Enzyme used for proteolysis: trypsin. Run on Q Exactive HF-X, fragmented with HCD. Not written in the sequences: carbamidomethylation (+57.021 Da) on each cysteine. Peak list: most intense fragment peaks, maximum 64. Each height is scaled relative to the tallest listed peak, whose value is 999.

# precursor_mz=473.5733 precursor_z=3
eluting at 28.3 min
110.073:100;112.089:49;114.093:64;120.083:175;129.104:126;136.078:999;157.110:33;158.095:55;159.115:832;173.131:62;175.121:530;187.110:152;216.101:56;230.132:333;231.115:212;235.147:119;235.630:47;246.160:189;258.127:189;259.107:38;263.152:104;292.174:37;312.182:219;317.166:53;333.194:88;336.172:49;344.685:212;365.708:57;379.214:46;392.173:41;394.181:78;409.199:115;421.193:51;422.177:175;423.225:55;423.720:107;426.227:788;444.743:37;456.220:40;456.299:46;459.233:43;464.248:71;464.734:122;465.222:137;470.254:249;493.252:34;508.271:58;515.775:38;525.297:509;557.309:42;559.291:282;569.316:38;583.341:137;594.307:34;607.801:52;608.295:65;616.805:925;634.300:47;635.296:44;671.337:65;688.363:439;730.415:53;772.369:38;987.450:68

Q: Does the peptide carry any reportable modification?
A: No modification to report.

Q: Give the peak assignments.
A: Imm-R-NH3 = 112.089 | y1-H2O = 157.110 | y1-NH3 = 158.095 | a2 = 159.115 | y1 = 175.121 | b2 = 187.110 | y2 = 246.160 | y7++ = 459.233 | y8++ = 515.775 | y9++ = 559.291 | y10-H2O++ = 607.801 | y10-NH3++ = 608.295 | y10++ = 616.805 | y6-NH3 = 772.369

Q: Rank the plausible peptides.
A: SVDSIQREEEAR
Probability correct: 99%

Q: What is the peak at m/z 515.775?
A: The identity of the m/z 515.775 peak is y8++: the last 8 residues (IQREEEAR), charge 2+.

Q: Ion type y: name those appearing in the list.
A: y1, y2, y7, y8, y9 and y10.

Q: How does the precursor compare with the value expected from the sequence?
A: By calculation the m/z is 473.5672, which means an error of +12.9 ppm.

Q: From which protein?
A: RNA polymerase sigma factor SigS (CNY62_06385, A0A291KGJ0, Brochothrix thermosphacta), residues 4 to 15; number of other genes with the same peptide: 1.